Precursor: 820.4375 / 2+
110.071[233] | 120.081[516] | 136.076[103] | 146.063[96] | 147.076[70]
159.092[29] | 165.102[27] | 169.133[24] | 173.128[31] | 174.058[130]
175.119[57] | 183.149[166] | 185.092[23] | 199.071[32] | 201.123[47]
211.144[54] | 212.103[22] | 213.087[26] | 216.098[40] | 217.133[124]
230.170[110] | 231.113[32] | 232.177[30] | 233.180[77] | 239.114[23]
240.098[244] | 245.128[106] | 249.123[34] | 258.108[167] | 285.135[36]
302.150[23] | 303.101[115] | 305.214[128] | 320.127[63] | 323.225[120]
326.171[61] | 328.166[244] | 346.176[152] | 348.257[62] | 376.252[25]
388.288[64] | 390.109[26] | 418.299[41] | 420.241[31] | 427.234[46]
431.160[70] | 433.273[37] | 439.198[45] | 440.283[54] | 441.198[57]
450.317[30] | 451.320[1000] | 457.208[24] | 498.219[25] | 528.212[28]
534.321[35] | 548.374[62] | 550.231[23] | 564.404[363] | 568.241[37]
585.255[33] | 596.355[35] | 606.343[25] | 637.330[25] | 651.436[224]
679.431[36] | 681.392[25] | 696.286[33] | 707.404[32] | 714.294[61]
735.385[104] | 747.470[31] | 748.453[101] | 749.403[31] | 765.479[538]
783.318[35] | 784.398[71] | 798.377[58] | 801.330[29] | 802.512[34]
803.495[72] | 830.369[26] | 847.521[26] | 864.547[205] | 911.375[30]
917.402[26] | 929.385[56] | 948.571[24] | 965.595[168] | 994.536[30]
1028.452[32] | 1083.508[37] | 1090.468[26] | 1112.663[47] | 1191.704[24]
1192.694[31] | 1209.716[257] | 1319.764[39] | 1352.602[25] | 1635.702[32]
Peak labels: 120.081 is immonium F, 146.063 is a1, 173.128 is internal TV-CO, 174.058 is b1, 201.123 is internal TV, 217.133 is internal PF-CO, 231.113 is internal FT-H2O, 240.098 is internal EQ-H2O, 245.128 is internal PF, 249.123 is internal FT, 258.108 is internal EQ, 303.101 is b2, 305.214 is whole tag, 328.166 is internal PFT-H2O, 346.176 is internal PFT, 431.160 is b3, 451.320 is y1, 528.212 is b4, 564.404 is y2, 596.355 is y8-H2O^2+, 651.436 is y3, 747.470 is y4-H2O, 748.453 is y4-NH3, 765.479 is y4, 847.521 is y5-NH3, 864.547 is y5, 948.571 is y6-NH3, 965.595 is y6, 1112.663 is y7, 1191.704 is y8-H2O, 1192.694 is y8-NH3, 1209.716 is y8, 1319.764 is y9-H2O
Putative IDs:
1) (ac)-MEQPFTVNSLK(tmtpro) (secure, 99%)
Monoisotopic mass: 1638.8612 Da | Bond coverage: 10 of 10 | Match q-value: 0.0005 | Protein match: AMSH-like protease (Stambpl1, B0BMZ5) | Location: 1-11 | Protein's organism: Rattus norvegicus | Observed mass: 1638.860 Da | Order not fixed by the main ion series: none

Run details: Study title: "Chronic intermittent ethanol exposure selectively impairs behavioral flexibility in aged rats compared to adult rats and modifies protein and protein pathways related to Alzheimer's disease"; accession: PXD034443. Organism of origin: Rattus norvegicus. Recorded for this sample: material: hippocampus; time: aged (70 weeks old at start); tmt mix: ethanol gavage and water gavage rats; fraction: 24. Digestion: trypsin. Run on Q Exactive HF.